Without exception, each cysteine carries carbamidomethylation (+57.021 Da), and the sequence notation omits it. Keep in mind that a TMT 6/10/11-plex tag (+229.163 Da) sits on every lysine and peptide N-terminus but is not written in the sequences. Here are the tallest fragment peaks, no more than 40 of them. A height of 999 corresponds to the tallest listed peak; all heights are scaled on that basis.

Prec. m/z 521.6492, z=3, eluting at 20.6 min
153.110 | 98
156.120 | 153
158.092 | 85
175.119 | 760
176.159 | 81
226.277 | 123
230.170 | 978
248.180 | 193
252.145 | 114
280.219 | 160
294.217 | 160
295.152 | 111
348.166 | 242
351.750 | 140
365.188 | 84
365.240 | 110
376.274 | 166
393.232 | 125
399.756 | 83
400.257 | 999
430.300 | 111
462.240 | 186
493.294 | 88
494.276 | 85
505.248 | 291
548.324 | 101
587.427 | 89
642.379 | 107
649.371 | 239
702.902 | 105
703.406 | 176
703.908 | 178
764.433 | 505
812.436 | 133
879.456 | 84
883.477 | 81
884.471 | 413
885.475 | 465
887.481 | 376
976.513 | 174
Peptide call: KPN[Deamidated]GETTK (0.98)
Formula: C60[13C]12H122N13[15N]3O21
Monoisotopic mass: 1561.9284 Da
Precursor error: -1.7 ppm
Bonds covered: 5 of 7
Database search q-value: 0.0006
Measured neutral mass: 1561.926 Da
Ion assignments: 400.257 [b3++] | 230.170 [whole tag] | 764.433 [y5] | 976.513 [y7] | 376.274 [y1] | 294.217 [b1++] | 587.427 [b1] | 493.294 [b5++] | 879.456 [y6]

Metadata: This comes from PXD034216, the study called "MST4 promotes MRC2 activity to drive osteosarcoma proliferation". Taxon: Homo sapiens. The study examines how the kinase MST4 drives osteosarcoma cell proliferation. SaOS-2 osteosarcoma cells overexpressing MST4 were compared with empty-vector control cells (three dish replicates each) by TMT-labelled quantitative proteomics, with follow-up PRM validation and siRNA knockdown of candidate proteins. Experimental condition: strain: SaOS-2; material: osteosarcoma cells; tmt mix: MST4 overexpression and empty vector control, three replicates each. The enzyme used for digestion was trypsin. Data were collected with HCD fragmentation on Orbitrap Fusion.